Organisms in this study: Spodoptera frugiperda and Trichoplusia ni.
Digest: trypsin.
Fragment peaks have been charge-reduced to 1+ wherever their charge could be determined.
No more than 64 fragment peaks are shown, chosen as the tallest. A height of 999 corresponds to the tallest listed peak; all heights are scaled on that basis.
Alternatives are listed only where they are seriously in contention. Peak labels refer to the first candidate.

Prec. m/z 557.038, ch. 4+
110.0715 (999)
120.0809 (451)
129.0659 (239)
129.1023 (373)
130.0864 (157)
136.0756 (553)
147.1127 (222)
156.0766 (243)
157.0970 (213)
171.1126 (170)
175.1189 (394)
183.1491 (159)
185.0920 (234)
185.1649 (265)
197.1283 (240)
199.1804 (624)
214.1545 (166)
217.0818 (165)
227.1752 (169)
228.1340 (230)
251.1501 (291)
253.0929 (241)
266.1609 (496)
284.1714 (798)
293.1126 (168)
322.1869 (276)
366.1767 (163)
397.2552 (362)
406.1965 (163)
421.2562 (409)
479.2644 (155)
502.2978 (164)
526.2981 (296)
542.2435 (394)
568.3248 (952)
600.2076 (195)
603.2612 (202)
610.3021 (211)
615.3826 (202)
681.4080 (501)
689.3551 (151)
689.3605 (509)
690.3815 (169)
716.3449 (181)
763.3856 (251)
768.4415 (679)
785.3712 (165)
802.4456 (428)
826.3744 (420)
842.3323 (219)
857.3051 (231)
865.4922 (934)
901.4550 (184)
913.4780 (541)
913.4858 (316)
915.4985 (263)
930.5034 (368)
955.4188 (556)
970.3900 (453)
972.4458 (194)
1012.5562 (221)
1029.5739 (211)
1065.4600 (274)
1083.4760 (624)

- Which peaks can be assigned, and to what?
  y(1) (147.1127); y(2) (284.1714); y(3) (397.2552); y(4) (526.2981); y(5) (689.3605); y(6) (802.4456); y(7) (930.5034); y(8) (1029.5739); b(2) (227.1752); b(4) (479.2644); b(5) (610.3021); b(7) (826.3744); b(8) (955.4188); b(9) (1083.4760); b(9)(2+) (542.2435); y(1)-18 (129.1023); y(1)-17 (130.0864); y(2)-18 (266.1609); y(7)-17 (913.4780); b(9)-18 (1065.4600); a(2) (199.1804); internal TD (217.0818); internal VQ (228.1340); internal LH (251.1501); internal DH (253.0929); internal YE (293.1126); internal LDH (366.1767); internal LYE (406.1965); immonium H (110.0715); immonium Y (136.0756)

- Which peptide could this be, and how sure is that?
  LLDHMTDEQLVQLYELHK
ID confidence: near certain

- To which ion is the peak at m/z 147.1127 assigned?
  Ion: y(1). m/z: 147.1127. Corresponds to the last residue (K), charge 1+.

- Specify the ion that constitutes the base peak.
  At m/z 110.0715: immonium H, corresponding to the immonium ion of histidine.

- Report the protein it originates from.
  Succinate dehydrogenase assembly factor 3 (LOC118282417, A0A2H1VYT1, Spodoptera frugiperda), residues 88 to 105.

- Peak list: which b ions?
  b2, b4, b5, b7, b8 and b9.